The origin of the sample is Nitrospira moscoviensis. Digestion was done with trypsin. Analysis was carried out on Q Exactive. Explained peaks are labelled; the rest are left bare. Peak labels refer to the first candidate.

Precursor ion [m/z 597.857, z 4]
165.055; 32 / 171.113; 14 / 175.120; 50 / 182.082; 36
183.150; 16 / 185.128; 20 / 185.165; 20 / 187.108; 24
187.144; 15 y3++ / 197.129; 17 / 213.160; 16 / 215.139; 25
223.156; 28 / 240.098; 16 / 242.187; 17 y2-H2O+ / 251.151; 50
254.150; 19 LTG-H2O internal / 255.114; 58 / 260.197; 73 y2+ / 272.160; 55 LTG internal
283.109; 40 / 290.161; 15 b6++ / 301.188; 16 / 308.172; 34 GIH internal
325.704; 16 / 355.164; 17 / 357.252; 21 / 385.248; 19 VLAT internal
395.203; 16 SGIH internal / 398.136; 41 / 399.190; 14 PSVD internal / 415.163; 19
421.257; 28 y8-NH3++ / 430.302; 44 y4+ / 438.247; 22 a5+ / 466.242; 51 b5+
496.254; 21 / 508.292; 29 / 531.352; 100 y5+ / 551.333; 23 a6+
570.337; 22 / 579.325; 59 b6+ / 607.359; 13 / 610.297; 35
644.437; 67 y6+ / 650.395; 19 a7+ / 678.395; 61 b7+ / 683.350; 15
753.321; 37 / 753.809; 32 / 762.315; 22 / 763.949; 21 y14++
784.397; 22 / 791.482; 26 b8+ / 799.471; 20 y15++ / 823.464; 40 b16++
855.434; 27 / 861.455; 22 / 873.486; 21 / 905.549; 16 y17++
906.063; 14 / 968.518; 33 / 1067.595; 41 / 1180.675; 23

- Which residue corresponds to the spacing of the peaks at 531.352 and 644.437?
  That is a gap of 113.085, so it matches leucine or isoleucine (L/I) (residue mass 113.084).

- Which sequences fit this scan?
  ASGIHLVLATQRPSVDVLTGLIK (prob. 99%)

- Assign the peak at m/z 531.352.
  What appears at m/z 531.352 is y5+, namely the last 5 residues (TGLIK), charge 1+.

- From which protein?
  DNA translocase FtsK 2 (ftsK, A0A0K2G7I9), residues 627 to 649.

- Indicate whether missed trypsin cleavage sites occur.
  Zero missed sites.